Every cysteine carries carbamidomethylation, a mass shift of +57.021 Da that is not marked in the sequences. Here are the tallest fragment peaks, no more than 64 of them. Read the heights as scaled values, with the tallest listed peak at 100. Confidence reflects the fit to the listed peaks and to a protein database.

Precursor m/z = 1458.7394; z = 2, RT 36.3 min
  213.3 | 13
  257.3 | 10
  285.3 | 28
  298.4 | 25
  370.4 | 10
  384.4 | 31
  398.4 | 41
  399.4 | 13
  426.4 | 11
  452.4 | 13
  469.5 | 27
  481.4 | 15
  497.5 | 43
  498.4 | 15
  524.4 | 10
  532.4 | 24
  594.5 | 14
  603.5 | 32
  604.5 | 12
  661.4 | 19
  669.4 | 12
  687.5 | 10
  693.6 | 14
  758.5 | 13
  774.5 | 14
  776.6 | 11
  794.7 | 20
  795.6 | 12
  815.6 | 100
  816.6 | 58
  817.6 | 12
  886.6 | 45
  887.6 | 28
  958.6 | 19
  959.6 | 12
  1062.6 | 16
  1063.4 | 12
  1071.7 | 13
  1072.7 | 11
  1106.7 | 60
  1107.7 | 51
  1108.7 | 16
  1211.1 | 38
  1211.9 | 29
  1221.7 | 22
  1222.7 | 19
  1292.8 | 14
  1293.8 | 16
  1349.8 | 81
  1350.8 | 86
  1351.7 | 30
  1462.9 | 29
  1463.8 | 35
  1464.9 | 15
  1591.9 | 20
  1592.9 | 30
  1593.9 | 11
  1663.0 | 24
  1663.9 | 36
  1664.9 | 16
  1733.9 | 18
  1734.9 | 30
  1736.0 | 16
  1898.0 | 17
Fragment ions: {"532.4": "y6", "603.5": "y7", "815.6": "y9", "886.6": "y10", "1106.7": "y12", "1221.7": "y13", "1292.8": "y14", "1349.8": "y15", "1462.9": "y16", "1591.9": "y17", "1663.0": "y18", "1733.9": "y19", "213.3": "b2", "426.4": "b5", "497.5": "b6", "594.5": "b7", "693.6": "b8", "794.7": "b9", "370.4": "y4-H2O", "776.6": "b9-H2O", "398.4": "a5", "469.5": "a6", "498.4": "b6+i", "604.5": "y7+i", "795.6": "b9+i", "816.6": "y9+i", "887.6": "y10+i", "1107.7": "y12+i", "1222.7": "y13+i", "1350.8": "y15+i"}
Top candidate: VIVGGAPVTPEYAAEIGADGYAPDAGSAAVK 99%
PTMs: none | Chemical formula: C130H202N32O44 | Theoretical neutral mass: 2915.4553 Da | Order not fixed by the main ion series: V1-I2, V3-G5, P10-Y12, G20-Y21, P23-D24, G26-K31

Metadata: The proteins were cleaved with trypsin. Instrument: Orbitrap Fusion Lumos (fragmentation by HCD). Fragment masses are of low resolution, good to about 0.5 m/z.